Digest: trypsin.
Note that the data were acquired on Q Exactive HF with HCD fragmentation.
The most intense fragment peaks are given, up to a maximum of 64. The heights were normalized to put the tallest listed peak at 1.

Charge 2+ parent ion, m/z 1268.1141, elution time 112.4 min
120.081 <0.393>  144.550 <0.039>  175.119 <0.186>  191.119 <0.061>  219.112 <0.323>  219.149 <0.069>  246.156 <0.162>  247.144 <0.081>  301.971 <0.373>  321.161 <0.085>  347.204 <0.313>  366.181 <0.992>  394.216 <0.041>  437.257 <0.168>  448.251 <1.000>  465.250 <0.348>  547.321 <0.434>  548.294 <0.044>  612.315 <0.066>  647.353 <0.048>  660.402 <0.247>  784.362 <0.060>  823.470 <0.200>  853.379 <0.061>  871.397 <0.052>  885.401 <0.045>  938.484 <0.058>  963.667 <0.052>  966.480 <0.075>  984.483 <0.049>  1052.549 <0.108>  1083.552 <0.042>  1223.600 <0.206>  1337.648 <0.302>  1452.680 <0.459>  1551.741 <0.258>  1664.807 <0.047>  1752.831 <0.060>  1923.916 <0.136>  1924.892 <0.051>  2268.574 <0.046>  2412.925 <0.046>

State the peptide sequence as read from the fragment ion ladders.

Given a precursor m/z of 1268.1141 and a charge of 2+, the neutral mass equals 2534.214 Da.

The y series is read from the C-terminus and starts from water plus a proton (19.018):
y1 175.119: +156.101 = R
y2 246.156: +71.037 = A
y3 347.204: +101.048 = T
y4 448.251: +101.047 = T
y5 547.321: +99.070 = V
y6 660.402: +113.081 = L/I
y7 823.470: +163.068 = Y
y8 938.484: +115.014 = D
y 1223.600: +285.116 = an unassigned stretch
y 1337.648: +114.048 = N
y 1452.680: +115.032 = D
y 1551.741: +99.061 = V
y 1664.807: +113.066 = L/I
Subtracting the last y ion from MH+: 870.41 = an unassigned stretch

b ions read from the N-terminal end; the starting point is a proton (1.007):
b2 219.112: +218.105 = a gap that may be A + F (this step gives no order)
b3 366.181: +147.069 = F
b4 465.250: +99.069 = V
b5 612.315: +147.065 = F
b7 784.362: +172.047 = a gap that may be D + G (this step gives no order)
b8 871.397: +87.035 = S
b9 984.483: +113.086 = L/I
b10 1083.552: +99.069 = V

Partial sequence: (218.105 Da)FVF(172.047 Da)SLVDN(285.116 Da)DYLVTTAR. I and L are not distinguished.

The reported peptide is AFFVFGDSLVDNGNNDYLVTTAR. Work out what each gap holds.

- AF: calculated 218.106, observed 218.105
- GD: calculated 172.048, observed 172.047
- GNN: calculated 285.107, observed 285.116
Peptide mass: 2534.208 Da (calculated).

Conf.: confident
Assignments: immonium F = 120.081, y1 = 175.119, a2 = 191.119, b2 = 219.112, internal-FV-CO = 219.149, y2 = 246.156, internal-FV = 247.144, y3 = 347.204, b3 = 366.181, internal-FFV = 394.216, a4 = 437.257, y4 = 448.251, b4 = 465.250, y5 = 547.321, b5 = 612.315, y6 = 660.402, b7 = 784.362, y7 = 823.470, b8-H2O = 853.379, b8 = 871.397, y8 = 938.484, b9-H2O = 966.480, b9 = 984.483, y9 = 1052.549, b10 = 1083.552, y11 = 1223.600, y12 = 1337.648, y13 = 1452.680, y14 = 1551.741, y15 = 1664.807, y18 = 1923.916